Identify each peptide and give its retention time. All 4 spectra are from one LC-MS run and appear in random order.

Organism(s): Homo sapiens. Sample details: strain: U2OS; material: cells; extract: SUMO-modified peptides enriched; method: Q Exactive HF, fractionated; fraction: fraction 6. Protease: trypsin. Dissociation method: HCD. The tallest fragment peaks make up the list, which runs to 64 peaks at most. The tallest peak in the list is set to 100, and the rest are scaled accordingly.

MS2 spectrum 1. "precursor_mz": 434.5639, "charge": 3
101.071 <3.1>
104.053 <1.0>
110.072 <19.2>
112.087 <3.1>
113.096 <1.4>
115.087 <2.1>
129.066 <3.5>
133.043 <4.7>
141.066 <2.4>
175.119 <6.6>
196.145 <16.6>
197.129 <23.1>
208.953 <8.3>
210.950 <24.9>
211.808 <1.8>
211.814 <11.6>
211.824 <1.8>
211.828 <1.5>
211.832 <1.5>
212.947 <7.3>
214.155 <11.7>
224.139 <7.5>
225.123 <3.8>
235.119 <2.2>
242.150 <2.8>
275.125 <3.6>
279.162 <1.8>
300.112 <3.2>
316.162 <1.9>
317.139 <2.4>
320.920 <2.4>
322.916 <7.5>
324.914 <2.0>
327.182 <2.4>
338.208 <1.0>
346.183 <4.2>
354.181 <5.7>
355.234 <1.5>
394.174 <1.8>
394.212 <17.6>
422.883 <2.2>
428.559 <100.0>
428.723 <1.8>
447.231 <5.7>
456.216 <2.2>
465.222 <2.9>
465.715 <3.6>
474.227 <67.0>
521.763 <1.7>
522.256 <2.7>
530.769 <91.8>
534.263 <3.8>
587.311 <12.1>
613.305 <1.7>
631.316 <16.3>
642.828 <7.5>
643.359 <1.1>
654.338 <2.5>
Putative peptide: QLLC[+57.0215]RPSTGNR
ID confidence: high
Peak annotations:
mz,ion
101.071,a1
112.087,imm(R-NH3)
133.043,imm(C(cam))
175.119,y1
214.155,a2
224.139,b2-H2O
225.123,b2-NH3
242.150,b2
316.162,y6++
317.139,internal-C[+57.0215]R
327.182,b5-H2O++
338.208,b3-NH3
346.183,y3
354.181,y9+++
355.234,b3
394.212,y7++
428.559,parent-H2O+++
447.231,y4
465.222,y8-H2O++
465.715,y8-NH3++
474.227,y8++
521.763,y9-H2O++
522.256,y9-NH3++
530.769,y9++
534.263,y5
587.311,y10++
613.305,y6-H2O
631.316,y6
654.338,b5-NH3
tR = 12.2 min

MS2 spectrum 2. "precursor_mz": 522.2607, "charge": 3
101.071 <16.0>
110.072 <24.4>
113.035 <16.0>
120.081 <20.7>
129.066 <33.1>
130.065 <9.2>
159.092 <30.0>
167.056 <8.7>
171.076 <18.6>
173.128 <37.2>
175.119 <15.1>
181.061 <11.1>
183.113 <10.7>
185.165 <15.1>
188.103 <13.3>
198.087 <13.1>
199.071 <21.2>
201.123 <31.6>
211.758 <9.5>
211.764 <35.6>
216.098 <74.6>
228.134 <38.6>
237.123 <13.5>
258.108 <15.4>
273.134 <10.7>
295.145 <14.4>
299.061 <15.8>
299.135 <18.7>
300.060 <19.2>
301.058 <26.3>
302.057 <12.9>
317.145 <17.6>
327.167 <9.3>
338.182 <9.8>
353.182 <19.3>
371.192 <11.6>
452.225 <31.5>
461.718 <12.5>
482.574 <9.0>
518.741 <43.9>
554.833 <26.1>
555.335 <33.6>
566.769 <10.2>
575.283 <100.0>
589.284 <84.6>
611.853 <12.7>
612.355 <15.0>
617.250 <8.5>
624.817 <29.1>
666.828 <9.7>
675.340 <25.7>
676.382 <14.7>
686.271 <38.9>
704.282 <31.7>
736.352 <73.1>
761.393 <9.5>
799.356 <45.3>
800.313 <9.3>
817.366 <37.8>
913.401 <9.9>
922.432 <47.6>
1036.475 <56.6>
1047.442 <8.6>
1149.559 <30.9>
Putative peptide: TNTVINWFHNYR
ID confidence: high
Peak annotations:
mz,ion
110.072,imm(H)
120.081,imm(F)
159.092,imm(W)
173.128,internal-TV-CO
175.119,y1
183.113,internal-TV-H2O
188.103,a2
198.087,b2-H2O
199.071,b2-NH3
201.123,internal-TV
216.098,b2
228.134,internal-IN
295.145,y4++
299.135,b3-H2O
317.145,b3
338.182,y2
452.225,y3
461.718,y6++
518.741,y7++
566.769,y8-NH3++
575.283,y8++
589.284,y4
624.817,y9++
666.828,y10-NH3++
675.340,y10++
736.352,y5
922.432,y6
1036.475,y7
1149.559,y8
tR = 42.4 min

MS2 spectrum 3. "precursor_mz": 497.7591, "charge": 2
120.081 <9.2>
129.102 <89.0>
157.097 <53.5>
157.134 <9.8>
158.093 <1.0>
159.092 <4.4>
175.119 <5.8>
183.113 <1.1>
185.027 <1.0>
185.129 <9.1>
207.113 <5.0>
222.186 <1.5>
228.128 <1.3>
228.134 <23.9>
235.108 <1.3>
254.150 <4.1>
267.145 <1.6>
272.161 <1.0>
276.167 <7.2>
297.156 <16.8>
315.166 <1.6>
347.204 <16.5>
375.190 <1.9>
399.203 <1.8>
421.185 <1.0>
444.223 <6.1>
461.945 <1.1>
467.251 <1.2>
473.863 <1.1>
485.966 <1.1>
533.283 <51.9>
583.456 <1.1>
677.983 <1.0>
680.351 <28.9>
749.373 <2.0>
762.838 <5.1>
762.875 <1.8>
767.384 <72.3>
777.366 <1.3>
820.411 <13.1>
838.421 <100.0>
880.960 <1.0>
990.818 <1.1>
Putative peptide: [+43.0058]-IASFWATR
ID confidence: high
Peak annotations:
mz,ion
120.081,imm(F)
129.102,a1
157.097,b1
158.093,y1-NH3
159.092,imm(W)
175.119,y1
207.113,internal-SF-CO
228.134,b2
235.108,internal-SF
267.145,y4++
276.167,y2
297.156,b3-H2O
315.166,b3
347.204,y3
375.190,y6-H2O++
421.185,internal-SFW
444.223,b4-H2O
533.283,y4
680.351,y5
749.373,y6-H2O
767.384,y6
838.421,y7
tR = 59.3 min

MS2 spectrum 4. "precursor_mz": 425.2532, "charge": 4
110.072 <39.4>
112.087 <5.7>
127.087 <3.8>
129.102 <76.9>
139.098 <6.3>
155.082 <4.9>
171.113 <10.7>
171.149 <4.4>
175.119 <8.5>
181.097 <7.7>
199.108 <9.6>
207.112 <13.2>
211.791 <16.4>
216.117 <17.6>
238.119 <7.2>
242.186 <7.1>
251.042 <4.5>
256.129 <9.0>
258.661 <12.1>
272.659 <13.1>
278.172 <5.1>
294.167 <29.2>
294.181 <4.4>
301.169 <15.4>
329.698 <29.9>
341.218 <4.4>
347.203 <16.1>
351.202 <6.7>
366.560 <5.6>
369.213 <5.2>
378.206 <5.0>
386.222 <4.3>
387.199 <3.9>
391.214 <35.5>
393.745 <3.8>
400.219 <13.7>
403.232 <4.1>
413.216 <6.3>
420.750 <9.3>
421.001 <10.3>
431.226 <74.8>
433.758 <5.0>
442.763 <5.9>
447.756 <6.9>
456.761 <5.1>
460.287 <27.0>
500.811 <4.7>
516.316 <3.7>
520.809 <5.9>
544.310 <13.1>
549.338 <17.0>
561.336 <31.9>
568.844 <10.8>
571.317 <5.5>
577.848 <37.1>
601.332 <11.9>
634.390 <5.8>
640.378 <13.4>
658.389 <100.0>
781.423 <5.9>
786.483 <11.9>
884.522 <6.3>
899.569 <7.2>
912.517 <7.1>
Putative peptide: RHHLGPTLKPTLATR
ID confidence: high
Peak annotations:
mz,ion
110.072,imm(H)
112.087,imm(R-NH3)
127.087,internal-GP-CO
155.082,internal-GP
171.113,internal-LG
175.119,y1
181.097,internal-PT-H2O
199.108,internal-PT
207.112,b3-H2O++
216.117,b3++
238.119,internal-GPT-H2O
242.186,internal-LK
256.129,internal-GPT
272.659,b4++
294.167,b2
301.169,b5++
329.698,y6++
347.203,y3
366.560,y10+++
369.213,internal-LGPT
391.214,b7-H2O++
393.745,y7++
400.219,b7++
403.232,a3
413.216,b3-H2O
420.750,parent-H2O++++
421.001,parent-NH3++++
431.226,b3
447.756,b8-H2O++
456.761,b8++
460.287,y4
500.811,y9++
516.316,a4
520.809,b9++
544.310,b4
549.338,y10++
561.336,y5
568.844,y11-H2O++
577.848,y11++
601.332,b5
634.390,y12++
640.378,y6-H2O
658.389,y6
781.423,b7-H2O
786.483,y7
884.522,a8
899.569,y8
912.517,b8
tR = 13.5 min